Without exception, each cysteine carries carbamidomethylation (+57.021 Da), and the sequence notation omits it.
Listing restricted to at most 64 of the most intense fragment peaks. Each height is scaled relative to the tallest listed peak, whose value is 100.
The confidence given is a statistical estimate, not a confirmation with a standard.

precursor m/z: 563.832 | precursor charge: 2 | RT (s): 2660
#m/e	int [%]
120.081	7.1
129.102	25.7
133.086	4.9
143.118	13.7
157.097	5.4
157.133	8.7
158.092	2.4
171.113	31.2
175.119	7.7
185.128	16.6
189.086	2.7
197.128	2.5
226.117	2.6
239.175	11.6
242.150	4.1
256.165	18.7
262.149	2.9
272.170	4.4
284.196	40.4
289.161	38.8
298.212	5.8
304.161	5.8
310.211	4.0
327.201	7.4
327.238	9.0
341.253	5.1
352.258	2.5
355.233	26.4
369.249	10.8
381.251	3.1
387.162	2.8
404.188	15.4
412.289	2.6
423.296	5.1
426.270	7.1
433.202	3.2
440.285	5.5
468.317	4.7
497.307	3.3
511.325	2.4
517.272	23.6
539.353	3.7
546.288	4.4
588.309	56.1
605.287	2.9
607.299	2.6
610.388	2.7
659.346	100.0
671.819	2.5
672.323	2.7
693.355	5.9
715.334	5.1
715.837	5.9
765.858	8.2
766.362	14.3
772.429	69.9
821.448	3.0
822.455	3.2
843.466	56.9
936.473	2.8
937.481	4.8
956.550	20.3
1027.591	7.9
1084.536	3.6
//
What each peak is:
659.346 y7+
772.429 y8+
843.466 y9+
588.309 y6+
284.196 b3+
289.161 y3+
171.113 b2+
355.233 b4+
517.272 y5+
956.550 y10+
256.165 int. ALA
185.128 int. AL
404.188 y4+
143.118 a2+
369.249 int. ALAL
327.238 a4+
157.133 int. AL-CO
1027.591 y11+
175.119 y1+
327.201 int. ALAA
298.212 int. LAL
468.317 b5+
539.353 b6+
387.162 y4-NH3+
610.388 b7+
158.092 y1-NH3+
Putative IDs: {"VALALAALDGGR": "99%"}
Elemental formula: C49H87N15O15
Theoretical neutral mass: 1125.6506 Da
Matched intensity: 75%
Protein's organism: Homo sapiens
Neutral mass: 1125.649 Da

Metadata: Source species: Homo sapiens. Fragmentation: HCD.